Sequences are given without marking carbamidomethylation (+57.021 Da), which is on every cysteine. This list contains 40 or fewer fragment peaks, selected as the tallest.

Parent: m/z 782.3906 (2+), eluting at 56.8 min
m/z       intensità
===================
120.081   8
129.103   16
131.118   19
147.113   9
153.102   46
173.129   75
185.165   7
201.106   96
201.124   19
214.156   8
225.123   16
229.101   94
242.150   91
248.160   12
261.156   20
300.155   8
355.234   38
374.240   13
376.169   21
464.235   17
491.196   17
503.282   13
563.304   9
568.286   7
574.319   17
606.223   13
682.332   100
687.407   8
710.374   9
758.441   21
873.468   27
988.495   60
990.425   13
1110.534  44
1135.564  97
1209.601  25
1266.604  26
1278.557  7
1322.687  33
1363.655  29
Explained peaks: F immonium 120.081, y1-H2O 129.103, y1 147.113, a2 173.129, internal-PM-CO 201.106, b2 201.124, internal-PM 229.101, y2 261.156, internal-DAL 300.155, y3 374.240, internal-PMF 376.169, internal-PMFN[Deamidated] 491.196, y4 503.282, y10++ 568.286, y5 574.319, internal-PMFN[Deamidated]D 606.223, y12++ 682.332, y6 687.407, y7 758.441, y8 873.468, y9 988.495, y10 1135.564, y11 1266.604, y12 1363.655
Putative peptide: TVPMFN[Deamidated]DALAELNK
Assignment confidence: confident
Runners-up: none in contention
Molecular formula: C69H110N16O23S
Mass error: +1.0 ppm
Bond coverage: 12 of 13
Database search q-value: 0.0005
Species: Photorhabdus laumondii
Residues whose order the peaks leave open: T1-V2

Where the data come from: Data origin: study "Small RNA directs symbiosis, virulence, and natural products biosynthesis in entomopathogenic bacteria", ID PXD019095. Species of origin: Photorhabdus laumondii. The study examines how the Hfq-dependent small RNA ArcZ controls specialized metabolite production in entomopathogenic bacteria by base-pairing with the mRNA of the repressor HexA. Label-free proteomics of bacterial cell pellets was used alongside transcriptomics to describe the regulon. Proteolytic enzyme: trypsin. What were the spectra measured on? Q Exactive.